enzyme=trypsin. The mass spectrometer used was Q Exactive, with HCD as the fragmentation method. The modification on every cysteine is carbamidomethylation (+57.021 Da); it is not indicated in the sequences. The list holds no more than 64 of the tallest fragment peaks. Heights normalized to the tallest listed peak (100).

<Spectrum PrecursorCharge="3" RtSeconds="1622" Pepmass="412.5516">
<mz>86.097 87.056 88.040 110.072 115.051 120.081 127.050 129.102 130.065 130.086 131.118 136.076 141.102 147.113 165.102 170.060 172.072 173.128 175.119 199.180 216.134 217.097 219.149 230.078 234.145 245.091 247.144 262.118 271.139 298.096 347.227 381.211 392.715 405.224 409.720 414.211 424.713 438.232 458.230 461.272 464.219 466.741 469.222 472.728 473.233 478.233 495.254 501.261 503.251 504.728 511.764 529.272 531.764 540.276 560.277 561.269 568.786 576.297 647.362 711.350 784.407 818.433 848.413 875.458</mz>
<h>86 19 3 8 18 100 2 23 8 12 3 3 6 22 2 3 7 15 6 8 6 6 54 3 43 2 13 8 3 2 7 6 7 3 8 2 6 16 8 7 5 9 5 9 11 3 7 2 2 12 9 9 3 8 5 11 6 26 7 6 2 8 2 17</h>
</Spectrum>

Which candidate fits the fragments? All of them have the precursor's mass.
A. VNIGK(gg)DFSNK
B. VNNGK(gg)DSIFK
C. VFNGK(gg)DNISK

Result: C, VFNGK(gg)DNISK.

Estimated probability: 99%
Assigned peaks: y1 147.113; y2 234.145; y3 347.227; y4 461.272; y5 576.297; y6 818.433; y6++ 409.720; y7 875.458; y7++ 438.232; y8++ 495.254; y9++ 568.786; b2 247.144; y1-H2O 129.102; y1-NH3 130.086; y2-H2O 216.134; y9-NH3++ 560.277; a2 219.149; internal NG 172.072; internal DN 230.078; internal FN 262.118; internal NGK(gg) 414.211; imm L/I 86.097; imm N 87.056; imm D 88.040; imm F 120.081